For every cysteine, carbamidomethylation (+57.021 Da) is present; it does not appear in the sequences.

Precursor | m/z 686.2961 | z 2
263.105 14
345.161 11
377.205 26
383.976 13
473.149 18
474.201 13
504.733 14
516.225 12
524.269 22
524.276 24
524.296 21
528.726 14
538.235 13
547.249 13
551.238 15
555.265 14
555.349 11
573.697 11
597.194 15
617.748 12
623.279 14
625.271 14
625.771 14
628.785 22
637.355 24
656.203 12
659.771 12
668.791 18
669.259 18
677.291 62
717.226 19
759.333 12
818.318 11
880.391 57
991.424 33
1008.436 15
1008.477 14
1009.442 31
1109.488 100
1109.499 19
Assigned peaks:
ion	m/z
b(2)	263.105
y(3)	377.205
b(4)-H2O	474.201
y(7)++	504.733
y(4)	524.269
y(9)++	628.785
y(5)	637.355
precursor-H2O++	677.291
b(5)-H2O	717.226
y(6)	880.391
y(7)-NH3	991.424
y(7)	1008.436
y(8)	1109.488
Candidates: {"DFTQY(+79.97)IFTEK": 0.99}
Modified residues: phosphorylation on Y5
Share of listed intensity explained: 51%
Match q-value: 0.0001
Taxon: Homo sapiens
Precursor neutral mass: 1370.578 Da

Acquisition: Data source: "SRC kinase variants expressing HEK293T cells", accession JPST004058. The sample originates from Homo sapiens. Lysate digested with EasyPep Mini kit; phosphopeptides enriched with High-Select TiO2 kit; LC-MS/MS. The digestion used trypsin.